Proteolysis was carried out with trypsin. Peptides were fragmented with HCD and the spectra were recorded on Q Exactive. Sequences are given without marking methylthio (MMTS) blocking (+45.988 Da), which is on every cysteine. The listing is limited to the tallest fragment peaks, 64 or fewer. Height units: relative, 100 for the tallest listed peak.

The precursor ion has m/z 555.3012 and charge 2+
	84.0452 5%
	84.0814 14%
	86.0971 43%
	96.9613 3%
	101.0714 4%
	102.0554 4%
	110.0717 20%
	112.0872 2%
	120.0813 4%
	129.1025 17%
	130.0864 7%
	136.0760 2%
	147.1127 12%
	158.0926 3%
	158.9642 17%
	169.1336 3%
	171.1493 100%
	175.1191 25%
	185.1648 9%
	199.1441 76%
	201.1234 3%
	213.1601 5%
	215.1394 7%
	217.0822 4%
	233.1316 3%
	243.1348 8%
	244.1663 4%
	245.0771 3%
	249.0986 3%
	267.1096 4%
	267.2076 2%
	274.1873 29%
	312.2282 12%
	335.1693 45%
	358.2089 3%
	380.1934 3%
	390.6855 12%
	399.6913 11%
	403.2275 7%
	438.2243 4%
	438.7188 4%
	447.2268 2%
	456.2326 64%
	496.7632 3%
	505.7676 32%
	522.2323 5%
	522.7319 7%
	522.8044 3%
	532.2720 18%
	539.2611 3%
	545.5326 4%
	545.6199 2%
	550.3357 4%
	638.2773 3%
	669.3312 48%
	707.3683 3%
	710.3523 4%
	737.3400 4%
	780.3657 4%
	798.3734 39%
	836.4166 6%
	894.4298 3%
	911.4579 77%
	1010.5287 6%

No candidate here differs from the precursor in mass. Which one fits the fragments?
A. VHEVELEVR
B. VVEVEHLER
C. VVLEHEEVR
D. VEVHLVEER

C (VVLEHEEVR). Series b and y, matched ions: 7 for A, 6 for B, 16 for C and 4 for D.

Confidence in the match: 0.99
Identified fragments: 84.0452 (Imm-E-H2O), 86.0971 (Imm-L/I), 102.0554 (Imm-E), 110.0717 (Imm-H), 112.0872 (Imm-R-NH3), 158.0926 (y(1)-NH3), 171.1493 (a(2)), 175.1191 (y(1)), 185.1648 (int(VL-CO)), 199.1441 (b(2)), 213.1601 (int(VL)), 215.1394 (int(LE-CO)), 243.1348 (int(LE)), 249.0986 (int(EH-H2O)), 267.1096 (int(EH)), 274.1873 (y(2)), 312.2282 (b(3)), 335.1693 (y(5)++), 380.1934 (int(LEH)), 390.6855 (y(6)-H2O++), 399.6913 (y(6)++), 403.2275 (y(3)), 447.2268 (y(7)-H2O++), 456.2326 (y(7)++), 496.7632 (y(8)-H2O++), 505.7676 (y(8)++), 532.2720 (y(4)), 669.3312 (y(5)), 707.3683 (b(6)), 780.3657 (y(6)-H2O), 798.3734 (y(6)), 836.4166 (b(7)), 894.4298 (y(7)-NH3), 911.4579 (y(7)), 1010.5287 (y(8))